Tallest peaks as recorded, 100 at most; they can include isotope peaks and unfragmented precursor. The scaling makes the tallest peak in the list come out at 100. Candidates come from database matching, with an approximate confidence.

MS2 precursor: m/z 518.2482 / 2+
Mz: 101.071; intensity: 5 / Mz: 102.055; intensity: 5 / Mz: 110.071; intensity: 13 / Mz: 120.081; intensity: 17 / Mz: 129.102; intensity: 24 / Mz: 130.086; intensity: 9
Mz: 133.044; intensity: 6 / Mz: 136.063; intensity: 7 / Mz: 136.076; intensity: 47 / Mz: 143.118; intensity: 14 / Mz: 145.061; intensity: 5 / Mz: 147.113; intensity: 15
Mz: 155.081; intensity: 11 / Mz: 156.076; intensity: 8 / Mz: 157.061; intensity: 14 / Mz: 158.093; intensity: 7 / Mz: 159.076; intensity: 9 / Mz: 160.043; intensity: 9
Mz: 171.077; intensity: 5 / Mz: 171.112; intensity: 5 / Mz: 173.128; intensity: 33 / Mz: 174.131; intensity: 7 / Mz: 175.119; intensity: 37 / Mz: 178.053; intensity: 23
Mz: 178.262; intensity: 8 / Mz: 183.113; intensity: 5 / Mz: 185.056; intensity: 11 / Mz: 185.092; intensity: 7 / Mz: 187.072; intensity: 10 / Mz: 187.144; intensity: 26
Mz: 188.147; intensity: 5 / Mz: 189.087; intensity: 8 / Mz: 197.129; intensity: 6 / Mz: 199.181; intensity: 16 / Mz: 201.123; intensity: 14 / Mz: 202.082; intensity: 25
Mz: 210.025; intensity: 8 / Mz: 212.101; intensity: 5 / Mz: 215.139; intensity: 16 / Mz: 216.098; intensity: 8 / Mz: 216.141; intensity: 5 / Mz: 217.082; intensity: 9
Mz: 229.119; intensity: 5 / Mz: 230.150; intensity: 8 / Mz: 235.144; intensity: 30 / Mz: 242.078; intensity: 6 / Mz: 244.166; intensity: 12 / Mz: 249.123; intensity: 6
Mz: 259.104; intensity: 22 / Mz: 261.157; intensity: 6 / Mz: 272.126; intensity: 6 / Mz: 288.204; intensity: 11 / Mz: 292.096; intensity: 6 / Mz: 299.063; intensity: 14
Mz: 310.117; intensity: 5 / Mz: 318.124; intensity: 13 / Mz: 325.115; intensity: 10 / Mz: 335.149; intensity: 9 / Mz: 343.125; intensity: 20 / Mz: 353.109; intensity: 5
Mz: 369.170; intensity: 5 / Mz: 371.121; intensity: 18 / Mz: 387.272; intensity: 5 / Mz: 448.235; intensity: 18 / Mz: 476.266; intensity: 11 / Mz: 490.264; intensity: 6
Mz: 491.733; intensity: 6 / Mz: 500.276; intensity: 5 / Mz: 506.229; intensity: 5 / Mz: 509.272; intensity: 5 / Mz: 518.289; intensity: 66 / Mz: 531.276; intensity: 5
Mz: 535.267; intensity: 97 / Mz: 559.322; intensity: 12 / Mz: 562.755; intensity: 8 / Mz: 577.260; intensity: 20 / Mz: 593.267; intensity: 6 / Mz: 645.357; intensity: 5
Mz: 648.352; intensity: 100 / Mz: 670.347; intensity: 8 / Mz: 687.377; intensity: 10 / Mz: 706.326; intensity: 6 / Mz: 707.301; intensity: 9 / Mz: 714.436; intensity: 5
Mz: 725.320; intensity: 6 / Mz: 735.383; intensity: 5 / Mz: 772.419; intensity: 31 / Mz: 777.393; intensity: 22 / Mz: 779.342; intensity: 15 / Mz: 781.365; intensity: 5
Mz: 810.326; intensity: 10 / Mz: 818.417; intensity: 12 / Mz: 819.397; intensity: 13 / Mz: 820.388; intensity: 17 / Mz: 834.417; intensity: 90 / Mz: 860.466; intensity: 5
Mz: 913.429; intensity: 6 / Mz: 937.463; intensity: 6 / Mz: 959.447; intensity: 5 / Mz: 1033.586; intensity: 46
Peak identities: immonium E 102.055, immonium C(cam) 133.044, y1-NH3 158.093, y1 175.119, b2-NH3 185.056, b2 202.082, b3-NH3 242.078, b3 259.104, y2-NH3 318.124, y2 335.149, b4-NH3 371.121, y3 448.235, y4 535.267, y5 648.352, y6 777.393, y7 834.417
Likeliest peptide: SNGELSLC[+57.0215]R [very high, 99%]
Mods: carbamidomethylation on C8; Monoisotopic mass: 1034.4815 Da; Share of listed intensity explained: 33%; Cleavages seen: 7 of 8; Protein: Chromatin remodeling regulator CECR2 (Cecr2, E9Q2Z1); Location: 174-182; Organism: Mus musculus

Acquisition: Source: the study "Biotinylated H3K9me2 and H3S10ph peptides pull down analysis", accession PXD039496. Species sampled: Mus musculus. The enzyme used for digestion was trypsin. Recorded on Orbitrap Fusion Lumos. Processing: isotope clusters collapsed and converted to charge 1; other peaks left as measured.